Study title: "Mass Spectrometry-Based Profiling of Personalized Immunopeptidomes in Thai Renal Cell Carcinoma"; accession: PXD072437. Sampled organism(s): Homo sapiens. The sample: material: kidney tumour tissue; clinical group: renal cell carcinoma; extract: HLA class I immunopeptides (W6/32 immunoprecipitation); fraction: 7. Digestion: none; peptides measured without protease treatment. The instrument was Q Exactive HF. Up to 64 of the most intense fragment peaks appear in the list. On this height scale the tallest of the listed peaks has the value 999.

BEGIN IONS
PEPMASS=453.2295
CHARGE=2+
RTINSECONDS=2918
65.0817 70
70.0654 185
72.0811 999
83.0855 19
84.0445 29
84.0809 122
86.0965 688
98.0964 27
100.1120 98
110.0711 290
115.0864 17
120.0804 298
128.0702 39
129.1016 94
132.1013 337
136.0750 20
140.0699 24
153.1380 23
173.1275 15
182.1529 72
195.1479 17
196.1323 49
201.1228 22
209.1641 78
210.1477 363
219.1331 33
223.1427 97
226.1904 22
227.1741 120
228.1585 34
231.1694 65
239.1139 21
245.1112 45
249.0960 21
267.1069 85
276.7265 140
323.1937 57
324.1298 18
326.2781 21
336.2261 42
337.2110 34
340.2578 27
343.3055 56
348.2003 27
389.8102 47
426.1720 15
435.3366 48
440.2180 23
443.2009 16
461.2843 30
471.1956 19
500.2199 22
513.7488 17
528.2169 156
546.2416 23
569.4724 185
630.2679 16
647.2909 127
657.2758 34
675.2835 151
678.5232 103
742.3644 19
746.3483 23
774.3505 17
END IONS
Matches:
1. HEGFGFVL (0.99)
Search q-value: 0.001
Protein match: SH3 and multiple ankyrin repeat domains protein 3 (SHANK3, Q9BYB0)
Location: 654-661
Species: Homo sapiens
Precursor neutral mass: 904.444 Da
Stretches of unproven order: H1-E2
Ion assignments:
72.0811	imm(V)
84.0445	imm(E-H2O)
86.0965	imm(L/I)
110.0711	imm(H)
120.0804	imm(F)
132.1013	y1
231.1694	y2
239.1139	a2
249.0960	b2-H2O
267.1069	b2
324.1298	b3
443.2009	a4
471.1956	b4
500.2199	a5
528.2169	b5
647.2909	a6
657.2758	b6-H2O
675.2835	b6
774.3505	b7